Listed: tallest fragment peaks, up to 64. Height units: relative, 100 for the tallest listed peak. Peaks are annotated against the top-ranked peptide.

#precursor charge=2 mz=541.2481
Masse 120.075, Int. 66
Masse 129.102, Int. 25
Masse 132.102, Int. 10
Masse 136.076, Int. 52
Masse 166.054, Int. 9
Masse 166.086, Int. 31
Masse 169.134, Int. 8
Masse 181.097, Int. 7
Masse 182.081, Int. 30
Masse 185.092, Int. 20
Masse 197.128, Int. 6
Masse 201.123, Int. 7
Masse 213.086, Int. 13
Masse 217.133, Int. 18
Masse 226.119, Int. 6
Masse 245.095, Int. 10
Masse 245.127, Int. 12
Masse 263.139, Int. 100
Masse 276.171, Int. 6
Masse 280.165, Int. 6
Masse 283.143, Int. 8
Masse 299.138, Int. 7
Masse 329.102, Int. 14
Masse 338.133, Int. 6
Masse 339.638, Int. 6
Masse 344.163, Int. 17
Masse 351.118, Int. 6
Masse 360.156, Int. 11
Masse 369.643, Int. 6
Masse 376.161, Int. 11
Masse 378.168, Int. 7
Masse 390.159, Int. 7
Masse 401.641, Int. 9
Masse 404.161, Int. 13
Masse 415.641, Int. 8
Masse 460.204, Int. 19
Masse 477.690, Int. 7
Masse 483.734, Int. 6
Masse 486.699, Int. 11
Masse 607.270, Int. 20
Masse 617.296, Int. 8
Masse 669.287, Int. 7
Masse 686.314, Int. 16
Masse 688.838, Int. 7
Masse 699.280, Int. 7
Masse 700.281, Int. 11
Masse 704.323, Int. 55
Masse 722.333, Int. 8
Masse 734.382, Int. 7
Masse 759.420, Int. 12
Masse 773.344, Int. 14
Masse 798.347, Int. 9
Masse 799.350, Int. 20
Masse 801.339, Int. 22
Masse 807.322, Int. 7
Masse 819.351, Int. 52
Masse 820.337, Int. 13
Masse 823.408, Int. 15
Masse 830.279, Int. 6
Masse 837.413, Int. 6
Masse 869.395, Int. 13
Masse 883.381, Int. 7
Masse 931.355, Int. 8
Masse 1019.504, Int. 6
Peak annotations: 166.086 -> y1, 263.139 -> y2, 378.168 -> y3, 722.333 -> y6, 869.395 -> y7, 483.734 -> y8++, 213.086 -> b2, 360.156 -> b3, 617.296 -> b5, 704.323 -> b6, 819.351 -> b7, 245.127 -> y2-H2O, 686.314 -> b6-H2O, 801.339 -> b7-H2O, 185.092 -> a2, 460.204 -> internal-KESD
Match: DPFKESDPF (0.99)
Modified residues: none | Calculated mass: 1080.4764 Da | Precursor error: +4.9 ppm | Protein match: Epidermal growth factor receptor substrate 15-like 1 (EPS15L1, Q9UBC2) | Position in protein: 661-669 | Organism: Homo sapiens | Precursor neutral mass: 1080.482 Da | Residues whose order the peaks leave open: K4-E5

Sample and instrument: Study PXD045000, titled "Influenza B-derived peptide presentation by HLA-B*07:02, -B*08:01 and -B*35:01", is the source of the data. Sample source (organism): Homo sapiens. Sample conditions: strain: C1R.B*35:01; material: B-lymphoblastoid cells; genotype: transfected with HLA-B*35:01; treatment: uninfected; extract: HLA class I peptides immunopurified with W6/32 antibody; fraction: pool 1. The experiment did not involve protease digestion of the sample. Spectrometer: Q Exactive.